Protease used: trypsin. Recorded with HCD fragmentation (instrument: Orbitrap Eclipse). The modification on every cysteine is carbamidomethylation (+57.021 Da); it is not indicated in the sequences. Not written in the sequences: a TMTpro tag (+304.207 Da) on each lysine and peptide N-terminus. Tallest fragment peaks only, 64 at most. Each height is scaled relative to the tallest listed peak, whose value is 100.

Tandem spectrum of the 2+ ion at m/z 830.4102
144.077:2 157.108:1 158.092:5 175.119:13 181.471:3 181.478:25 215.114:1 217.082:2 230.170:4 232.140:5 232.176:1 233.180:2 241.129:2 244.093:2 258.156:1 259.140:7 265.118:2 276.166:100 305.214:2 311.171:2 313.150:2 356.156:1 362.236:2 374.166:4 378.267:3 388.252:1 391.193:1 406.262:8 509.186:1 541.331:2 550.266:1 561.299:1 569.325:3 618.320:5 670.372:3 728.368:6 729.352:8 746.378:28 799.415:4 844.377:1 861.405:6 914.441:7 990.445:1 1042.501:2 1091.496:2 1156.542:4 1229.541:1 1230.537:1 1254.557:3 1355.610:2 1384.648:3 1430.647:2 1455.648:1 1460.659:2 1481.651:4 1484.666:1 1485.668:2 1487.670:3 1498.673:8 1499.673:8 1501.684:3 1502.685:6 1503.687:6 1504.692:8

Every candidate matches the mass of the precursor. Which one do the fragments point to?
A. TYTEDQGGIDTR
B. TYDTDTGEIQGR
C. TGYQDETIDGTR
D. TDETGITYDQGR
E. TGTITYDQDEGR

A: TYTEDQGGIDTR. Matches among the b and y ions: 18 for A, 6 for B, 6 for C, 4 for D and 4 for E.

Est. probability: 99%
Peak labels:
- y1-H2O, 157.108
- y1-NH3, 158.092
- y1, 175.119
- int(DT), 217.082
- int(DQ), 244.093
- y2-H2O, 258.156
- y2-NH3, 259.140
- int(YT), 265.118
- y2, 276.166
- tag ion, 305.214
- y3-NH3, 374.166
- a1, 378.267
- y3, 391.193
- b1, 406.262
- int(YTED), 509.186
- a2, 541.331
- y5, 561.299
- b2, 569.325
- y6, 618.320
- b3, 670.372
- y7-H2O, 728.368
- y7-NH3, 729.352
- y7, 746.378
- b4, 799.415
- y8-NH3, 844.377
- y8, 861.405
- b5, 914.441
- y9, 990.445
- b6, 1042.501
- y10, 1091.496
- b8, 1156.542
- y11, 1254.557
- b10, 1384.648